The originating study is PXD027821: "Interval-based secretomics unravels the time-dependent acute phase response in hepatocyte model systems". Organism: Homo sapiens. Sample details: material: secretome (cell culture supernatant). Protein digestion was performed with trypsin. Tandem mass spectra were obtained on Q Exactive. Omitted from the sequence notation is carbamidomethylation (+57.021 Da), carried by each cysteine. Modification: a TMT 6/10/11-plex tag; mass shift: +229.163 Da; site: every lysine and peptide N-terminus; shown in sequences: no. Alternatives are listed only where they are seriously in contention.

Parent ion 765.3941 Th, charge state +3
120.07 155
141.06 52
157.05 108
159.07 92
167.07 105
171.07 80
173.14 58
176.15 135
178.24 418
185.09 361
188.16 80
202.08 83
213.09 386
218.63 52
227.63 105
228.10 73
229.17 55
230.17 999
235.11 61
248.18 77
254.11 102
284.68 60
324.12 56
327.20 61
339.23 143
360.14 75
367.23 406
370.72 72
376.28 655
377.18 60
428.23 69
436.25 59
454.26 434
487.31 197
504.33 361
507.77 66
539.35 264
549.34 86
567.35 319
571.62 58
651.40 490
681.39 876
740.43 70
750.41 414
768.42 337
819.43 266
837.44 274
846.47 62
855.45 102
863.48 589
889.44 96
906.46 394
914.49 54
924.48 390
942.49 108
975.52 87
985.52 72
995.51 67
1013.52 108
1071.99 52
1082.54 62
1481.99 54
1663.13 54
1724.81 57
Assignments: 376.28: y1 +K, 504.33: y2 +Q, 651.40: y3 +F, 863.48: y5 +PD, 367.23: b1 +H, 454.26: b2 +S, 227.63: b2++, 567.35: b3 +L, 681.39: b4 +N, 768.42: b5 +S, 855.45: b6 +S, 428.23: b6++, 942.49: b7 +S, 1013.52: b8 +A, 487.31: y2-NH3, 436.25: b2-H2O, 218.63: b2-H2O++, 549.34: b3-H2O, 750.41: b5-H2O, 837.44: b6-H2O, 924.48: b7-H2O, 995.51: b8-H2O, 1082.54: b9-H2O, 339.23: a1, 539.35: a3, 740.43: a5, 914.49: a7, 985.52: a8, 185.09: internal PD-CO, 202.08: internal NS, 213.09: internal PD, 230.17: intact tag
Ranked matches:
1) HSLNSSSASTTEPDFQK [99%]
Calculated mass: 2293.1592 Da
Precursor neutral mass: 2293.160 Da
Order not shown by the fragments: S9-E12, P13-D14